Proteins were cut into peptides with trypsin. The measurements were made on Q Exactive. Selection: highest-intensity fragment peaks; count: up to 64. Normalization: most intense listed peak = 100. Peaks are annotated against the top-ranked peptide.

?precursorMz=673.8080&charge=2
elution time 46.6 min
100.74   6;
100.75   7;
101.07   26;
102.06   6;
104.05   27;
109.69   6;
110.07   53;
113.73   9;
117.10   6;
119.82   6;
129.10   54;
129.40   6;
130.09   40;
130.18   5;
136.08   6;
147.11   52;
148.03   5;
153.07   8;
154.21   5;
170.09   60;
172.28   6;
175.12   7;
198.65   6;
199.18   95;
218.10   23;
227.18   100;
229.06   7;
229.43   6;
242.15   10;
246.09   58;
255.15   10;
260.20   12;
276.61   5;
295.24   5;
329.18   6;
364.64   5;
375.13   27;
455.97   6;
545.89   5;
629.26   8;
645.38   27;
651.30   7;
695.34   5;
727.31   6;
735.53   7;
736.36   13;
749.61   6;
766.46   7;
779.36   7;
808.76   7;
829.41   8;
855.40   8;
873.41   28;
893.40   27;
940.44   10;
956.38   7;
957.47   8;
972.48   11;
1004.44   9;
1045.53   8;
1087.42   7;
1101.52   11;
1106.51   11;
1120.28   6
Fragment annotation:
m/z 102.06: imm E
m/z 104.05: imm M
m/z 110.07: imm H
m/z 129.10: y1-18
m/z 130.09: y1-17
m/z 147.11: y1
m/z 218.10: a2
m/z 229.06: b2-17
m/z 246.09: b2
m/z 260.20: y2
m/z 375.13: b3
m/z 736.36: y6
m/z 855.40: y7-18
m/z 873.41: y7
m/z 956.38: b8
m/z 972.48: y8
m/z 1087.42: b9
m/z 1101.52: y9
Match: NMEVHTDEMLK (99%)
PTMs: none
Chemical formula: C55H91N15O20S2
Theoretical neutral mass: 1345.6006 Da
Mass error: +0.6 ppm
Explained intensity: 42%
Cleavages seen: 7 of 10
Residues the ladder does not order: N1-M2, T6-E8